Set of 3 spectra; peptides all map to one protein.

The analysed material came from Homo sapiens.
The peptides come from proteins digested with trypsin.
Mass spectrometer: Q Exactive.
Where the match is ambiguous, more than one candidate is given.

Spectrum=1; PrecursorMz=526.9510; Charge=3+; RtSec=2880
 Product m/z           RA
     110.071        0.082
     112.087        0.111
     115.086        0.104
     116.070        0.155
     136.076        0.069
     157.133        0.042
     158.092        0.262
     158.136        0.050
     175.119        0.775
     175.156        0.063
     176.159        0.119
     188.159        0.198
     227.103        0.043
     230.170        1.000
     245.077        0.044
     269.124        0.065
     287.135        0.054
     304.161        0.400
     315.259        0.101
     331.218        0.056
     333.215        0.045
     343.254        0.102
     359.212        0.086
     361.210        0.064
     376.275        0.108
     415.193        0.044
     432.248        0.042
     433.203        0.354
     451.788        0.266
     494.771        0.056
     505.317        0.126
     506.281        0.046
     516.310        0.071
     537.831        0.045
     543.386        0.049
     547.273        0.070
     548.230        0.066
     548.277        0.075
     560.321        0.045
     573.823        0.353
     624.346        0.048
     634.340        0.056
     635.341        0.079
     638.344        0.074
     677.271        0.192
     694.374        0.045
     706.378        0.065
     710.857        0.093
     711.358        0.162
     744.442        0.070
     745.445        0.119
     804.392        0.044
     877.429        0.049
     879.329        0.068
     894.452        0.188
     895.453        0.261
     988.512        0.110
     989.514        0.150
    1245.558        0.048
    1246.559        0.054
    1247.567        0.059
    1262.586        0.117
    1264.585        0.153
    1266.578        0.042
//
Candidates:
  [+229.1629]-LK[+229.1629]SDEDEER: 99%
Annotated peaks: y1 (175.119), y2 (304.161), y3 (433.203), y4 (548.230), y5 (677.271), y7 (879.329), b1 (343.254), b4++ (451.788), b5++ (516.310), b6++ (573.823), b7++ (638.344), y1-NH3 (158.092), y2-NH3 (287.135), y3-H2O (415.193), a1 (315.259), int(K[+229.1629]SD) (560.321), Imm-R-NH3 (112.087), whole tag (230.170)

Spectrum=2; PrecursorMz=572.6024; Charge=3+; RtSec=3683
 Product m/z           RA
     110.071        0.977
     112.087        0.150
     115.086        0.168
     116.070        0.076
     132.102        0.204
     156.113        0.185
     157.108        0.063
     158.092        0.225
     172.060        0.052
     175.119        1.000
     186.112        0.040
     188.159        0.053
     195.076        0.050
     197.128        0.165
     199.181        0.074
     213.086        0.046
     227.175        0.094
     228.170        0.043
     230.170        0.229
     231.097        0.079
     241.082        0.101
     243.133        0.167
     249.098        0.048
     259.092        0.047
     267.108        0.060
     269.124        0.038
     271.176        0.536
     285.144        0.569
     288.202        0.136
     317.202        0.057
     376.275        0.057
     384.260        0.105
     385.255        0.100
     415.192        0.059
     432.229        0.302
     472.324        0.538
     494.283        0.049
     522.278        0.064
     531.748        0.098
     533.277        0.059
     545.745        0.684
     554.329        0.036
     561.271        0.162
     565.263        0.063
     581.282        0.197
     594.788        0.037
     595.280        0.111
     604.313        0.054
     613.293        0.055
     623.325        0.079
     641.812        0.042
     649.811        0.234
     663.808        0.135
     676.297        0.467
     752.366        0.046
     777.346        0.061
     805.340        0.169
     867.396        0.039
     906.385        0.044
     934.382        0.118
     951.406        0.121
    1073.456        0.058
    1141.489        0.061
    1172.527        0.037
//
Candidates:
  [+229.1629]-SDEDEERVHEEL: 99%
Annotated peaks: y1 (132.102), b1 (317.202), b2 (432.229), b3 (561.271), b4 (676.297), b5 (805.340), b6 (934.382), b7++ (545.745), b8++ (595.280), b9++ (663.808), y2-H2O (243.133), b7-NH3 (1073.456), b8-NH3 (1172.527), a3 (533.277), a5 (777.346), a6 (906.385), int(EER) (415.192), int(ERVH) (522.278), Imm-H (110.071), Imm-R-NH3 (112.087), whole tag (230.170)

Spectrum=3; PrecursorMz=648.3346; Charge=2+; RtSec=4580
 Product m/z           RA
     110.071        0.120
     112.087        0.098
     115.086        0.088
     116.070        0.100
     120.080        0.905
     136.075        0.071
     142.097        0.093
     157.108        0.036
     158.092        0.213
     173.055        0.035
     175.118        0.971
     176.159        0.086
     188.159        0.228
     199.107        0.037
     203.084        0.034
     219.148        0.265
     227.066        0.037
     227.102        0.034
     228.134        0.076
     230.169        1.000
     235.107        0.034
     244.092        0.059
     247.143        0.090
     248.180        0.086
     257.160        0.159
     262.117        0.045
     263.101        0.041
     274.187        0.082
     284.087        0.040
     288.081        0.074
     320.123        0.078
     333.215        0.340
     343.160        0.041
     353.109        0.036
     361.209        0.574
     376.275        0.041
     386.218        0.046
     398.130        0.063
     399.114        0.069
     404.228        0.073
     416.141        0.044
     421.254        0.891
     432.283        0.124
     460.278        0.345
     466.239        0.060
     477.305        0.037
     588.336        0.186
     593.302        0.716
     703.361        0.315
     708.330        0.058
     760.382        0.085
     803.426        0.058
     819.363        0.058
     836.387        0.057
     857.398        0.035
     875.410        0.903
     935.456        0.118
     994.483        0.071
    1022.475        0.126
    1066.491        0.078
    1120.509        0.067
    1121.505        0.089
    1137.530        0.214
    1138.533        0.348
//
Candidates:
  [+229.1629]-MVQDGDFVR: 99%
Annotated peaks: y1 (175.118), y2 (274.187), y3 (421.254), y5 (593.302), y6 (708.330), y7 (836.387), y8 (935.456), b1 (361.209), b2 (460.278), b3 (588.336), b4 (703.361), b5 (760.382), b6 (875.410), b7 (1022.475), y1-H2O (157.108), y1-NH3 (158.092), y2-NH3 (257.160), y3-NH3 (404.228), y7-NH3 (819.363), b6-H2O (857.398), a1 (333.215), a2 (432.283), a7 (994.483), int(DG) (173.055), int(FV-CO) (219.148), int(VQ) (228.134), int(DF-CO) (235.107), int(QD) (244.092), int(FV) (247.143), int(DF) (263.101), int(DGD) (288.081), int(GDF) (320.123), int(VQD) (343.160), int(QDGD) (416.141), Imm-R-NH3 (112.087), Imm-F (120.080), whole tag (230.169)

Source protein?
Peptidyl-prolyl cis-trans isomerase FKBP10 (FKBP10, Q96AY3).

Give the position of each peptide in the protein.
MVQDGDFVR (170-178), LKSDEDEER (569-577), SDEDEERVHEEL (571-582).

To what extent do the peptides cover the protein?
Residue count: 23 covered of 582 total (4%).